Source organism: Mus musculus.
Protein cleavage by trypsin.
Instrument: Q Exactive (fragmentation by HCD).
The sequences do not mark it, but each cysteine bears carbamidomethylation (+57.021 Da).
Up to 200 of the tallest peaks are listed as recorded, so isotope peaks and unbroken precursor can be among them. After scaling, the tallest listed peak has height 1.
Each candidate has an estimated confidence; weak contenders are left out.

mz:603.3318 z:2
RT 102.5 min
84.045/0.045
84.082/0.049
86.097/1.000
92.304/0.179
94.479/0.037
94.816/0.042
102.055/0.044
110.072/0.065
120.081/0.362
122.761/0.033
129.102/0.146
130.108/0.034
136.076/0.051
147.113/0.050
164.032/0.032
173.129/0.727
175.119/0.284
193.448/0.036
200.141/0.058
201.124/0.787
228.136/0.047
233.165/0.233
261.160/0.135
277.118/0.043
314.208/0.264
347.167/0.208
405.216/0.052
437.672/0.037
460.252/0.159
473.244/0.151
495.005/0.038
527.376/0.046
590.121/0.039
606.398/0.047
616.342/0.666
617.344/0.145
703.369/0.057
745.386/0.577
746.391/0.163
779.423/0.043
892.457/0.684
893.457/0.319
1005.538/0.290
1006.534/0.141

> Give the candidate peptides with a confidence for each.
SLLFEGVIGDR (prob. 99%)

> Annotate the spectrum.
ion	m/z
imm. E-H2O	84.045
imm. L/I	86.097
imm. E	102.055
imm. F	120.081
a2	173.129
y1	175.119
b2	201.124
internal-LF-CO	233.165
internal-LF	261.160
internal-FE	277.118
b3	314.208
y3	347.167
y4	460.252
y6	616.342
y6 M+1	617.344
y7	745.386
y7 M+1	746.391
y8	892.457
y8 M+1	893.457
y9	1005.538
y9 M+1	1006.534

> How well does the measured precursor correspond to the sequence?
Expected m/z 603.3299; deviation +3.2 ppm.

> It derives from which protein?
Protein-arginine deiminase type-3 (Padi3, Q9Z184), residues 511 to 521.

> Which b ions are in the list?
b2 and b3.

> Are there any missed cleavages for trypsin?
The peptide contains none.